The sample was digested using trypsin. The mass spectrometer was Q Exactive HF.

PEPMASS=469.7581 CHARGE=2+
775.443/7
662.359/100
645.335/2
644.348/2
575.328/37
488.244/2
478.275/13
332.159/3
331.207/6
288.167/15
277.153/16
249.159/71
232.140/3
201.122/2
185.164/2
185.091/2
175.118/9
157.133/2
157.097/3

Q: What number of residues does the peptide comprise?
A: Number of residues: 8.

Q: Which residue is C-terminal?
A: Arginine (R)

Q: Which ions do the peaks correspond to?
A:
y1 175.118
y2 232.140
y3 331.207
y4 478.275
y5 575.328
y5++ 288.167
y6 662.359
y7 775.443
b2 277.153
y6-H2O 644.348
y6-NH3 645.335
a2 249.159
int VG 157.097
int SP 185.091
int IS 201.122
int SPF 332.159

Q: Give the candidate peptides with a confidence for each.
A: YISPFVGR
Estimated confidence: firm, 99%

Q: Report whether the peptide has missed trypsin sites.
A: None were missed.

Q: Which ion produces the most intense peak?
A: mz=662.359; ion=y6; description=the last 6 residues (SPFVGR), charge 1+